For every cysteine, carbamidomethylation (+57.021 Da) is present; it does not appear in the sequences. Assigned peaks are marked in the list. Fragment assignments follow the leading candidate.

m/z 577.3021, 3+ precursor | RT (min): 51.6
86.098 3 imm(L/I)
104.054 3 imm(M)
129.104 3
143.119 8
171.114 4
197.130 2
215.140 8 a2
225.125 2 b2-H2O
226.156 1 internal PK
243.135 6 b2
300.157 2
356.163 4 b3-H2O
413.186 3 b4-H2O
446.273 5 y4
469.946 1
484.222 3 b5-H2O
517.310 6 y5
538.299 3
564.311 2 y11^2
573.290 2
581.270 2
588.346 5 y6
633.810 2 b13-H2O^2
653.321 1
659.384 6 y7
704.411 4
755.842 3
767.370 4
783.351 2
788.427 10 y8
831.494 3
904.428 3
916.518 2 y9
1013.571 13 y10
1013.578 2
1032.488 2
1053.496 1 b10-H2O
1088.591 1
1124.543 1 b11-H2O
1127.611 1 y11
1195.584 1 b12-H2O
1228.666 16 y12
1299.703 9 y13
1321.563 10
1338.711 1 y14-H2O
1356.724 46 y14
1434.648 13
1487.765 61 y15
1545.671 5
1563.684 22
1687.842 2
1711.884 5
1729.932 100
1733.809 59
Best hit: ELMGATNPKEAAAGTIR
Match confidence: 0.99
Not ruled out: nothing close
Elemental formula: C72H124N22O25S; Calculated mass: 1728.8829 Da; Share of listed intensity explained: 45%; Backbone bonds with an ion: 12 of 16; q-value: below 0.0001; Source protein: Nucleoside diphosphate kinase (ndk, C3K1L8); Protein's organism: Pseudomonas fluorescens; Observed mass: 1728.884 Da; Order not fixed by the main ion series: E1-L2, G14-R17

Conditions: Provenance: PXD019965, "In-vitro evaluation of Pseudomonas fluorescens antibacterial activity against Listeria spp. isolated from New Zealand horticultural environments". The sample originates from Pseudomonas fluorescens. Cultures grown 24 h in BHI broth, pelleted; whole-cell lysates urea-denatured, cysteines alkylated with iodoacetamide, trypsin digested; nanoLC-MS/MS on TripleTOF 6600 with information-dependent acquisition, ProteinPilot search against UniProt P. fluorescens. Conditions of this sample: material: cells; medium: BHI broth; time: 24 h growth; extract: whole-cell lysate, tryptic digest. Digest: trypsin. Analysis was carried out on TripleTOF 6600.